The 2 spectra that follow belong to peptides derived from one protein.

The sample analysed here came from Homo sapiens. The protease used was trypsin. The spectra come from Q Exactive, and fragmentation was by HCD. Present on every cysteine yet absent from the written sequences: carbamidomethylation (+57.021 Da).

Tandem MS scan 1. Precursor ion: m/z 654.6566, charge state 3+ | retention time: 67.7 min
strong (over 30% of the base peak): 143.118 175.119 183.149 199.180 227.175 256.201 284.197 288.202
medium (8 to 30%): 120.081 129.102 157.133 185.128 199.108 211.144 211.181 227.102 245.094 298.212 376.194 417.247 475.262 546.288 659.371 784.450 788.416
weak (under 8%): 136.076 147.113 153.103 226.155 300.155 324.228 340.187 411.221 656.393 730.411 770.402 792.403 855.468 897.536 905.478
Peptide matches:
- LLALDPM(ox)M(ox)EQEIEEIR 99%
Annotated peaks: y1 (175.12); a2 (199.18); b2 (227.18); y2 (288.20); b3 (298.21); internal-ALD (300.16); y3 (417.25); y4 (546.29); y5 (659.37); y6 (788.42)
Apparently also in the isolation window: AEPLLGAPGELLK, charge 2, m/z 654.38; its peaks: y1 (147.11); b4 (411.22); y6 (656.39); y8 (784.45); y9 (897.54)

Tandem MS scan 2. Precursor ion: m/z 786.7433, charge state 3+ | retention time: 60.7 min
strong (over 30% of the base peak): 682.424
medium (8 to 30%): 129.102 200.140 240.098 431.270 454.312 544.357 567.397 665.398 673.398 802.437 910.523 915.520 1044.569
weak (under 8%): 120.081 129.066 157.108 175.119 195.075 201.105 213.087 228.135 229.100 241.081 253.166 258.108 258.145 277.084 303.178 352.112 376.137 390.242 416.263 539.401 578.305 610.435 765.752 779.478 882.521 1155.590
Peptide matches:
- RLLALDPMM(ox)EQEIEEIRQK 90%
- RLLALDPM(ox)MEQEIEEIRQK 10%
The peaks do not settle the modification site.
Annotated peaks, assuming the first: y1-18 (129.10); internal-PM-28 (201.11); internal-DP (213.09); internal-PM (229.10); internal-EQ-18 (240.10); b2-17 (253.17); internal-EQ (258.11); y2-17 (258.15); internal-M(ox)E (277.08); internal-PMM(ox) (376.14); b7^2 (390.24); y3 (431.27); b4 (454.31); a5 (539.40); y4 (544.36); b5 (567.40); y9-17^2 (578.31); b6-17 (665.40); y5 (673.40); b6 (682.42); b7 (779.48); y6 (802.44); a8 (882.52); b8 (910.52); y7 (915.52); y8 (1044.57); y9-17 (1155.59)

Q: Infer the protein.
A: Serine/threonine-protein kinase 4 (STK4, Q13043).

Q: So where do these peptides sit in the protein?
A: RLLALDPMMEQEIEEIRQK (447-465), LLALDPMMEQEIEEIR (448-463).

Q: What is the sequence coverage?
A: 19 of 487 amino acid residues (4%).